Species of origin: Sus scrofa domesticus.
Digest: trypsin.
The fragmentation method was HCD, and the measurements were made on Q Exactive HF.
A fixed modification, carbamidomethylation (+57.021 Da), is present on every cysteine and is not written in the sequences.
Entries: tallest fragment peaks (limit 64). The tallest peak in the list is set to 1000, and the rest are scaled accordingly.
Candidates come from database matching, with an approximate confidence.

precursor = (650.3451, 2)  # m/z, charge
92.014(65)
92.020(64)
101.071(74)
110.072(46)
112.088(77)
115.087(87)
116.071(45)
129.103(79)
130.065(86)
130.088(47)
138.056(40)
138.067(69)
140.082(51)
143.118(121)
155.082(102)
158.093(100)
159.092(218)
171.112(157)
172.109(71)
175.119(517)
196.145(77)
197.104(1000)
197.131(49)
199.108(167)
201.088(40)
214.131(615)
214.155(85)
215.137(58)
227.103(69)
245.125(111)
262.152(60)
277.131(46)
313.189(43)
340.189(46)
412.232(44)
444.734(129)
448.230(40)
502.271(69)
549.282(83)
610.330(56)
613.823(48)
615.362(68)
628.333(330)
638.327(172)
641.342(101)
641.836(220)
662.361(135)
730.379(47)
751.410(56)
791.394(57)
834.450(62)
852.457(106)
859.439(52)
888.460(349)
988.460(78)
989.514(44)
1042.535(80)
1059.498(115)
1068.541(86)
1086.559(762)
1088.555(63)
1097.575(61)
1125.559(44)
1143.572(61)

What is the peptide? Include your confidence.
1. GRPTPEITWSR [confident, 99%]

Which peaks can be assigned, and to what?
175.119 = y1+, 262.152 = y2+, 448.230 = y3+, 549.282 = y4+, 662.361 = y5+, 791.394 = y6+, 888.460 = y7+, 444.734 = y7++, 989.514 = y8+, 1086.559 = y9+, 214.131 = b2+, 412.232 = b4+, 638.327 = b6+, 751.410 = b7+, 852.457 = b8+, 1125.559 = b10+, 158.093 = y1-NH3+, 245.125 = y2-NH3+, 1068.541 = y9-H2O+, 197.104 = b2-NH3+, 834.450 = b8-H2O+, 610.330 = a6+, 1097.575 = a10+, 641.342 = precursor-H2O++, 641.836 = precursor-NH3++, 171.112 = int(PT-CO), 199.108 = int(PT), 227.103 = int(PE), 340.189 = int(PEI), 112.088 = immonium R-NH3, 159.092 = immonium W, 215.137 = b2+ M+1

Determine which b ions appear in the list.
b2, b4, b6, b7, b8 and b10.

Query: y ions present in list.
y1, y2, y3, y4, y5, y6, y7, y8 and y9.